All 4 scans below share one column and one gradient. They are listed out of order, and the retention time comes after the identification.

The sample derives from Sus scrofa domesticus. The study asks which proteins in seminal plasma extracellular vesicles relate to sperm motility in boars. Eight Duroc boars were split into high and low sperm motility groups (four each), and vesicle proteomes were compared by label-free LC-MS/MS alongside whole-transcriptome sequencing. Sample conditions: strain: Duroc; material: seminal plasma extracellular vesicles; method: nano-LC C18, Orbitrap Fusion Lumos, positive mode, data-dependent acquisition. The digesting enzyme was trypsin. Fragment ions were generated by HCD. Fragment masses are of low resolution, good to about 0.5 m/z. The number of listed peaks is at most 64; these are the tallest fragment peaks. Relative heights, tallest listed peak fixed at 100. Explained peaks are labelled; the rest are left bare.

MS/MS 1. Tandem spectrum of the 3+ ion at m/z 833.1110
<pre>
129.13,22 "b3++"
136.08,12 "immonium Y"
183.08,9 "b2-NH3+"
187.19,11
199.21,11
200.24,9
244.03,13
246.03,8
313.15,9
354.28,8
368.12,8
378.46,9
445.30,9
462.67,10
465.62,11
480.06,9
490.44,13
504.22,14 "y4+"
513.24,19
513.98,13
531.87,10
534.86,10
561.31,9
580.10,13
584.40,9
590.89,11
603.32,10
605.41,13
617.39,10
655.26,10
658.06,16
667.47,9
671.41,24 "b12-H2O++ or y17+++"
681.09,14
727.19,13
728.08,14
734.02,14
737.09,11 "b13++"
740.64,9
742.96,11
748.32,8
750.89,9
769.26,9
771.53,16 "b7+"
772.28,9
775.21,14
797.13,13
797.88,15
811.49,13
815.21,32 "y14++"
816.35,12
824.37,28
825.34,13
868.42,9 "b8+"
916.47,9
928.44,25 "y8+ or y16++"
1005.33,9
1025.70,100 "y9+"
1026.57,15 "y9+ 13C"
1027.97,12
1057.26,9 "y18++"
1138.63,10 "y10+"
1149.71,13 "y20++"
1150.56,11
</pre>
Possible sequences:
1. AKGQTREPQVYTLPPPTEELSR, 0.99
Elution time: 38.4 minutes

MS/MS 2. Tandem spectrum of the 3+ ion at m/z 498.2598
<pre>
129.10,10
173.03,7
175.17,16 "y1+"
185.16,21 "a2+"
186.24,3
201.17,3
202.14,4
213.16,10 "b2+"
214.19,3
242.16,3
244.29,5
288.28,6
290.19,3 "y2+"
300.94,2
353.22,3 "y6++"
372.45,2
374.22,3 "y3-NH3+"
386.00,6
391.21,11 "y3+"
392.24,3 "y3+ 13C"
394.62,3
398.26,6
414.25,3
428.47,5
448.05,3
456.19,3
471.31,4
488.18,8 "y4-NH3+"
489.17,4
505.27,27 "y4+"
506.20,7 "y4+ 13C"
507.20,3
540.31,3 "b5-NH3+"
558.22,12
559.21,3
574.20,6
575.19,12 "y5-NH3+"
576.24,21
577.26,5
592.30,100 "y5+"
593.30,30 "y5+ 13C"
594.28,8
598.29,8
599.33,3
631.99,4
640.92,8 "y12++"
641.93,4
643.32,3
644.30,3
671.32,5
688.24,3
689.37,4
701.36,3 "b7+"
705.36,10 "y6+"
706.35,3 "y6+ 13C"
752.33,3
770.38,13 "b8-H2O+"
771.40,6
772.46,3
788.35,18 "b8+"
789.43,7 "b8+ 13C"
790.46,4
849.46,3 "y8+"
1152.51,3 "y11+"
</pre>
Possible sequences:
1. VIKDTSGSISNTDR, 0.99
Elution time: 12.8 minutes

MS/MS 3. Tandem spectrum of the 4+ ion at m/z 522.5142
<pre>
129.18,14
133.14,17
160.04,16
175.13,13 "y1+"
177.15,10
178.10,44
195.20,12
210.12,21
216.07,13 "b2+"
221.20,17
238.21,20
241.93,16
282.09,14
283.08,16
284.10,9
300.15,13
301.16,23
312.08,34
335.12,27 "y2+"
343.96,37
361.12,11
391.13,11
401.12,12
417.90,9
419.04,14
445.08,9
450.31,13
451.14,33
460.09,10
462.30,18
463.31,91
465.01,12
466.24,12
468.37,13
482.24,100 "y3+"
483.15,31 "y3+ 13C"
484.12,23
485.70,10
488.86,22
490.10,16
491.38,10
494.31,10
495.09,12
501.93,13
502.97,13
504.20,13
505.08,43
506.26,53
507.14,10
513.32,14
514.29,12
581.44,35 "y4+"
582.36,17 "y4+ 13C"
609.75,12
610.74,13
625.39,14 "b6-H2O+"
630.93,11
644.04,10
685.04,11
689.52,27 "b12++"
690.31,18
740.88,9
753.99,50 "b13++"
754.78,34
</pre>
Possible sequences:
1. SQDAIKRHPALC(cam)EVFC(cam)R, 0.99
Elution time: 31.3 minutes

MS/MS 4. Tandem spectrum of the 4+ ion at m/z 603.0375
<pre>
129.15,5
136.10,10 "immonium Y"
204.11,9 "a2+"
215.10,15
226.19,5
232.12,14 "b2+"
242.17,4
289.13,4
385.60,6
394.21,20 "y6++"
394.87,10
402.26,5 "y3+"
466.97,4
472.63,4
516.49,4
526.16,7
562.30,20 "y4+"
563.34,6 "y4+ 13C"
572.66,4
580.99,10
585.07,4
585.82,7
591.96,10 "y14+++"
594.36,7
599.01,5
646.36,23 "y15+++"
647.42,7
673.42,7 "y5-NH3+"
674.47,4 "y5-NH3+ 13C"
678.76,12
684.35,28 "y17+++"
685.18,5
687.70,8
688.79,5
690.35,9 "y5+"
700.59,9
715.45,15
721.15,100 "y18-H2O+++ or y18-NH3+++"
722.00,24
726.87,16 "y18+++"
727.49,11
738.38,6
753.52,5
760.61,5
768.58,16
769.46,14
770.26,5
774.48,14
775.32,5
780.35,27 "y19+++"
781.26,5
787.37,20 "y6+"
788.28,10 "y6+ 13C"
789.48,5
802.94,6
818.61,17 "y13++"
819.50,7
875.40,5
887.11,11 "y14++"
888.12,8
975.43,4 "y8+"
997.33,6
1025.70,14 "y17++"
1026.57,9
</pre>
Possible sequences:
1. AC(cam)QGGYHVYRLESTPQC(cam)NLR, 0.99
Elution time: 29.2 minutes